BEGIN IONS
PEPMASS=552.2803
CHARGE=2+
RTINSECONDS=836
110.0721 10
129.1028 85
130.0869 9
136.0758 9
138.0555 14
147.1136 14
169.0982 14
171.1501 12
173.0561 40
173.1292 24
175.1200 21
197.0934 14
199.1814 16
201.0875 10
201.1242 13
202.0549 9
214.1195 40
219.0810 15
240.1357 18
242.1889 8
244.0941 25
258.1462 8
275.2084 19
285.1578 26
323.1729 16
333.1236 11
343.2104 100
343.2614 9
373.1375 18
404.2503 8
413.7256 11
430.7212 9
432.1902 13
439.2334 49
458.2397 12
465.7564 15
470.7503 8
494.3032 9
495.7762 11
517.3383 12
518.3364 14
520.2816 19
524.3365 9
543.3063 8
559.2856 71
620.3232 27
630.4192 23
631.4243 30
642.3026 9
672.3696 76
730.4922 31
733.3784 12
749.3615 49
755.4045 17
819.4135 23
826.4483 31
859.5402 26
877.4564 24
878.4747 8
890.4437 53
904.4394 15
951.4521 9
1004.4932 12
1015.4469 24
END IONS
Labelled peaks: 175.1200 y1; 343.2104 y3; 458.2397 y4; 559.2856 y5; 672.3696 y6; 819.4135 y7; 890.4437 y8; 1004.4932 y9; 214.1195 b2; 285.1578 b3; 432.1902 b4; 755.4045 y7-CH4SO; 826.4483 y8-CH4SO; 197.0934 b2-NH3; 520.2816 prec-CH4SO 2+; 333.1236 internal-NAM(+15.99)
Suggested sequence: VNAM(+15.99)ITDPAR
Estimated probability: 99%
Calculated mass: 1102.5441 Da; Explained intensity: 38%; Bond coverage: 8 of 9; Precursor neutral mass: 1102.546 Da; Order taken from the database: P8-A9

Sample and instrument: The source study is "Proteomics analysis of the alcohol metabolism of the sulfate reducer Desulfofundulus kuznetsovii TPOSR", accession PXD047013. The sample material stems from Desulfofundulus sp. TPOSR. The sample: strain: TPOSR (DSM 110707); genome: GCF_011393055.1; material: cells; treatment: lactate (20 mM) as electron donor; time: mid-exponential phase. The peptides come from proteins digested with trypsin. Setup: Orbitrap Exploris 480, HCD.